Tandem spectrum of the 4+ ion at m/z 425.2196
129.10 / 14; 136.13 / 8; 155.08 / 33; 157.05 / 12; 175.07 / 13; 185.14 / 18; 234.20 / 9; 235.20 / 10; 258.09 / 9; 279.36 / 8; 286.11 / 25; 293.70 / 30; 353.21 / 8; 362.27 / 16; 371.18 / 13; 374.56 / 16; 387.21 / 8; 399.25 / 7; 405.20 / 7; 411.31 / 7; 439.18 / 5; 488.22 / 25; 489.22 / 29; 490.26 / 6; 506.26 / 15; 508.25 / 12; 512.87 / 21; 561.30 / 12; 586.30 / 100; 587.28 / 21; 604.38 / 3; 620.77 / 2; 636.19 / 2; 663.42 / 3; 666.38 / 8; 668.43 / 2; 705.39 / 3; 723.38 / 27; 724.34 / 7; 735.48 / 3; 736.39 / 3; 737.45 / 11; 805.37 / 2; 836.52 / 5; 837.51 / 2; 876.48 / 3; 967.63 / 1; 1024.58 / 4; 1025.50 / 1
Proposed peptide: KFETAPGMIHPGAWR
Confidence in the match: 0.99
Could also be: none in contention
Modified residues: none
Elemental formula: C78H116N22O19S
Calculated monoisotopic mass: 1696.8508 Da
Mass error: -0.9 ppm
Intensity explained: 64%
Cleavages seen: 9 of 14
Source protein: Isoform 5 of Ubiquitin-associated protein 2-like (Ubap2l, Q80X50-5)
Protein's organism: Mus musculus
Fragment annotation:
129.10 / 14 <?>; 136.13 / 8 <?>; 155.08 / 33 <?>; 157.05 / 12 <y1-H2O>; 175.07 / 13 <y1>; 185.14 / 18 <?>; 234.20 / 9 <?>; 235.20 / 10 <?>; 258.09 / 9 <b2-H2O>; 279.36 / 8 <?>; 286.11 / 25 <?>; 293.70 / 30 <y5++>; 353.21 / 8 <?>; 362.27 / 16 <y6++>; 371.18 / 13 <?>; 374.56 / 16 <y10+++>; 387.21 / 8 <b3-H2O>; 399.25 / 7 <?>; 405.20 / 7 <b3>; 411.31 / 7 <?>; 439.18 / 5 <?>; 488.22 / 25 <b9++ or b4-H2O>; 489.22 / 29 <y4>; 490.26 / 6 <y4 isotope>; 506.26 / 15 <b4>; 508.25 / 12 <?>; 512.87 / 21 <y9++>; 561.30 / 12 <y10++>; 586.30 / 100 <y5>; 587.28 / 21 <y5 isotope>; 604.38 / 3 <?>; 620.77 / 2 <?>; 636.19 / 2 <?>; 663.42 / 3 <?>; 666.38 / 8 <?>; 668.43 / 2 <?>; 705.39 / 3 <y6-H2O>; 723.38 / 27 <y6>; 724.34 / 7 <y6 isotope>; 735.48 / 3 <?>; 736.39 / 3 <?>; 737.45 / 11 <?>; 805.37 / 2 <?>; 836.52 / 5 <y7>; 837.51 / 2 <y7 isotope>; 876.48 / 3 <?>; 967.63 / 1 <?>; 1024.58 / 4 <y9>; 1025.50 / 1 <y9 isotope>

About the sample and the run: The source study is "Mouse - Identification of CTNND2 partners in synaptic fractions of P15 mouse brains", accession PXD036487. Sample: Mus musculus. Sample conditions: strain: Swiss; material: brain synaptic membrane fraction; time: postnatal day 15. Proteins were subjected to digestion with trypsin. Instrument: Orbitrap Fusion, HCD. Fragment masses are of low resolution, good to about 0.5 m/z.